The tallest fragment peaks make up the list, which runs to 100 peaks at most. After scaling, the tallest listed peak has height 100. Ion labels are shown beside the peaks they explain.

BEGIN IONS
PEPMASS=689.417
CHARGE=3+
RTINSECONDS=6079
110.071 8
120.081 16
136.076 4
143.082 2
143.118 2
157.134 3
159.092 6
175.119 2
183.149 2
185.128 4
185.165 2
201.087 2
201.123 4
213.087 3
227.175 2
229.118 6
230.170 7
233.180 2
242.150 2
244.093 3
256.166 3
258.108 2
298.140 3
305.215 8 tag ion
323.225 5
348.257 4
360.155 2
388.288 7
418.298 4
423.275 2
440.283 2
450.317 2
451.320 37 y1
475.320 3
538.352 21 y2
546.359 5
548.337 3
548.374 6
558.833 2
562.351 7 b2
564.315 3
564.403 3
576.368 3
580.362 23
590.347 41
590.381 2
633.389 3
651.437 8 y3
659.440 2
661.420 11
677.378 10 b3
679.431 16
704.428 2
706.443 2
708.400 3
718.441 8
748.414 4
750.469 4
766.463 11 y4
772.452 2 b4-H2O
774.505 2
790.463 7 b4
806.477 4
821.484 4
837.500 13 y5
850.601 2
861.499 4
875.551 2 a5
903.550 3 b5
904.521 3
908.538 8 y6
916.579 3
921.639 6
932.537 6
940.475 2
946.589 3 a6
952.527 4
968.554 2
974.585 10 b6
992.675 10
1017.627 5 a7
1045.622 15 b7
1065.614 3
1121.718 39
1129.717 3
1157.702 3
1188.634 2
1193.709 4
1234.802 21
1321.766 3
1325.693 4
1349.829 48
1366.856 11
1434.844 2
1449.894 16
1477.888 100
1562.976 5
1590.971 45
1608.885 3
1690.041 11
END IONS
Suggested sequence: EK[+304.2071]DILAAIAADLSK[+304.2071] (very strong, 99%)
Modified residues: a TMTpro tag on K2 and a TMTpro tag on K14; Monoisotopic mass: 2065.2280 Da; Share of listed intensity explained: 21%; Neutral mass: 2065.229 Da; Stretches of unproven order: E1-K2

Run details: The sample was obtained from Rattus norvegicus. Recorded for this sample: material: hippocampus; time: young adult (8 weeks old at start); tmt mix: ethanol gavage and water gavage rats; fraction: 6. Digest: trypsin. Tandem mass spectra were obtained on Q Exactive HF.